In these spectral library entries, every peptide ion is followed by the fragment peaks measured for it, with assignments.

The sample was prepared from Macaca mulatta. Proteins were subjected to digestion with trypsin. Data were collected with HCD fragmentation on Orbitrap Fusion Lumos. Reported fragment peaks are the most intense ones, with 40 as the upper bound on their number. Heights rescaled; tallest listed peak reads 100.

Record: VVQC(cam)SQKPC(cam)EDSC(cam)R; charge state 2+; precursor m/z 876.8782
BEGIN PEAKS
145.9867; 3
161.3754; 3
171.1496; 11 a2
175.1187; 3 y1
178.2179; 27
199.1437; 6 b2
327.2034; 10 b3
376.1307; 5 int QC(cam)S
376.7058; 4
422.1836; 23 y3
500.6033; 4
614.2737; 4
714.2992; 6
769.3022; 13 y12-NH3++
777.8120; 16 y12++
826.2888; 6 y6
827.3417; 13 y13++
859.8732; 4
868.3618; 11 p-NH3++
923.3378; 100 y7
1051.4298; 19 y8
1179.4835; 6 y9
1266.5186; 16 y10
1332.5631; 5
1426.5455; 14 y11
1554.6328; 7 y12
END PEAKS
How sure: 99%